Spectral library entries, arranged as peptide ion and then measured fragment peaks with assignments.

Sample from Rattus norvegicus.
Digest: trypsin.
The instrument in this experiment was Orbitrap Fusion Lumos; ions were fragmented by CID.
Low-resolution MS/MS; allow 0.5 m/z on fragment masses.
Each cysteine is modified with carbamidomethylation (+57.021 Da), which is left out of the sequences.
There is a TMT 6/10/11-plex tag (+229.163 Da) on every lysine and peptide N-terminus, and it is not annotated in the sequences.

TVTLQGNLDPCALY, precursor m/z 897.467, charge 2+
258.20	2	?
329.10	9	?
376.18	5	?
430.38	3	b2+
442.23	12	?
444.20	2	?
557.28	7	?
603.44	2	?
605.15	2	?
619.22	2	?
623.27	37	y5+
644.33	7	b4+
669.52	3	?
699.24	3	?
700.85	3	?
704.19	3	?
704.90	27	?
705.97	4	?
714.84	10	?
732.43	3	?
738.27	20	y6+
739.11	6	y6+ 13C
741.12	3	?
741.86	6	?
749.48	2	?
750.41	79	?
751.27	3	?
758.39	6	?
765.57	2	?
769.28	2	?
772.43	11	b5+
781.01	3	?
784.31	3	?
792.93	4	?
798.25	13	?
799.28	2	?
802.45	7	?
806.92	98	?
810.06	3	?
813.04	2	?
814.67	6	?
829.49	2	b6+
830.51	2	?
833.48	24	?
834.24	3	?
835.70	9	?
844.64	2	?
847.95	5	?
851.28	2	y7+
852.28	7	?
853.80	5	?
855.48	3	?
856.42	2	?
859.81	4	?
861.23	4	?
863.98	4	?
865.69	4	?
869.25	5	?
870.44	4	?
872.33	10	?
875.00	4	?
876.24	9	?
879.43	9	?
880.48	4	?
883.52	2	?
885.77	4	?
888.62	10	parent-H2O++
938.77	2	?
942.19	2	?
943.47	2	b7+
969.53	2	?
995.43	2	?
1022.38	7	y9+
1026.14	3	?
1028.87	2	?
1038.48	4	b8-H2O+
1052.21	3	?
1056.58	43	b8+
1065.82	3	?
1100.69	3	?
1148.67	2	?
1150.53	6	y10+
1153.77	5	?
1154.58	4	?
1157.68	7	?
1158.56	4	?
1162.77	7	?
1169.73	3	?
1170.69	3	?
1171.68	100	b9+
1172.88	5	b9+ 13C
1183.58	3	?
1185.17	3	?
1203.09	2	?
1205.61	2	?
1261.57	3	?
1263.53	3	y11+
1364.71	6	y12+
1428.66	2	b11+
1499.75	6	b12+
Match probability: 99%

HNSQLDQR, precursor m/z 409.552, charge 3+
170.43	2	?
175.08	4	y1+
230.29	2	?
241.23	6	?
261.71	6	?
270.70	4	?
275.75	4	?
284.75	30	b3++
286.08	3	?
287.10	2	?
293.22	4	?
295.21	2	?
299.35	2	?
303.17	90	y2+
304.10	11	?
312.81	3	?
315.99	2	?
321.60	5	?
325.62	5	?
326.39	2	?
327.50	2	?
330.29	6	?
331.29	5	?
334.82	4	?
337.85	3	?
339.64	23	b4-H2O++
340.33	5	?
345.12	3	?
347.99	2	?
348.72	35	b4++
351.59	3	?
352.49	2	?
354.41	2	?
357.15	2	?
359.36	7	?
363.94	2	?
365.01	2	?
365.95	2	?
367.23	12	b1+
368.27	3	b1+ 13C
369.28	8	?
371.22	2	?
373.80	11	y6++
376.53	2	?
377.24	3	?
377.87	4	?
379.32	6	?
382.96	8	?
383.72	4	?
384.53	2	?
385.34	3	?
386.76	3	?
387.90	7	?
388.71	2	?
389.78	5	?
391.14	12	?
391.88	62	?
392.88	7	?
394.43	5	?
395.91	6	?
397.01	7	?
398.20	35	?
399.62	3	?
400.48	40	?
401.23	4	?
402.62	2	?
403.69	85	parent-H2O+++
404.68	2	?
417.58	2	?
418.24	10	y3+
422.62	2	?
427.78	12	?
431.21	2	?
444.31	2	?
445.52	3	?
446.16	2	?
454.06	30	?
454.77	3	?
462.77	100	b6++
463.66	3	?
481.24	6	b2+
487.32	2	?
514.50	2	?
515.20	17	?
516.22	5	?
519.21	3	?
531.25	27	y4+
532.24	4	y4+ 13C
550.26	2	?
568.37	8	b3+
570.41	2	?
589.31	3	?
642.14	2	?
643.27	4	?
644.42	2	?
659.33	15	y5+
660.34	7	y5+ 13C
661.43	2	?
662.48	2	?
696.28	4	b4+
Match probability: 99%